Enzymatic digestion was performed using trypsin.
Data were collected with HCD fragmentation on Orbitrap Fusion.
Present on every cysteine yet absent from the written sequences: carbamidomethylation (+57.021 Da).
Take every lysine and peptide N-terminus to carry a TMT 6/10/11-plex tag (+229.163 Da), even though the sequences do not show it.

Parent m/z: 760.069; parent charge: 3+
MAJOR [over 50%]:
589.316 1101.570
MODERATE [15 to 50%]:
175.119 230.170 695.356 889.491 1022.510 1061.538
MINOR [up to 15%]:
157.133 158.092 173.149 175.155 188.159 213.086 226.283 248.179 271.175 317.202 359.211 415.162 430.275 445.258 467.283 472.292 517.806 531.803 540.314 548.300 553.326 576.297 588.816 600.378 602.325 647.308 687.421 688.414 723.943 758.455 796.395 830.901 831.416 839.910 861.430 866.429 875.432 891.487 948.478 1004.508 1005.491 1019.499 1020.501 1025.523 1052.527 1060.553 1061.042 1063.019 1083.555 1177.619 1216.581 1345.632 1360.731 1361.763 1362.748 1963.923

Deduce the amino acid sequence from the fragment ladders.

Charge 3+ and m/z 760.069 put the neutral mass of the precursor at 2277.185 Da.

Series: y; read from: C-terminus; start: water plus a proton (19.018):
y1 175.119: +156.101 = R
y ion 430.275: +255.156 = a gap that may be R + V (this step gives no order)
y ion 600.378: +170.103 = a gap that may be A + V, or G + L/I (this step gives no order)
y ion 687.421: +87.043 = S
y ion 758.455: +71.034 = A
y ion 889.491: +131.036 = M
y ion 1004.508: +115.017 = D
y ion 1101.570: +97.062 = P
y ion 1216.581: +115.011 = D
y ion 1345.632: +129.051 = E
What remains between the final y ion and the whole peptide (MH+)? 932.56 = a gap that this step does not resolve

b series, N-terminal end first, starting from the mass of a proton (1.007):
b1 317.202: +316.195 = S with the terminal +229.16
b2 445.258: +128.056 = Q
b3 576.297: +131.039 = M
b ion 1177.619: +601.322 = a gap that this step does not resolve

Between the cleavages of b 576.297 and y 1345.632, by the precursor mass: 357.27 = K(+229.16)

Combined: SQMKEDPDMAS<170.103><255.156>R. These steps give only the mass of each gap.

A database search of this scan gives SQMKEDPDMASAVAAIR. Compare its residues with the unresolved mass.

The gap of 170.103 is AV, calculated 170.106.
The gap of 255.156 is AAI, calculated 255.158.
Peptide mass: 2277.186 Da (calculated).

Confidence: 0.99
Fragment annotation:
y1 175.119
y4 430.275
y6 600.378
y7 687.421
y8 758.455
y9 889.491
y10 1004.508
y11 1101.570
y12 1216.581
y13 1345.632
b1 317.202
b2 445.258
b3 576.297
b4^2 467.283
b5^2 531.803
b6 1177.619
b6^2 589.316
b8^2 695.356
b10^2 796.395
b11^2 839.910
b12^2 875.432
b16^2 1052.527
y1-17 158.092
y2-17 271.175
y11-18 1083.555
b11-18^2 830.901
b12-18^2 866.429
a3 548.300
DP internal 213.086
PDMA internal 415.162
cleaved tag 230.170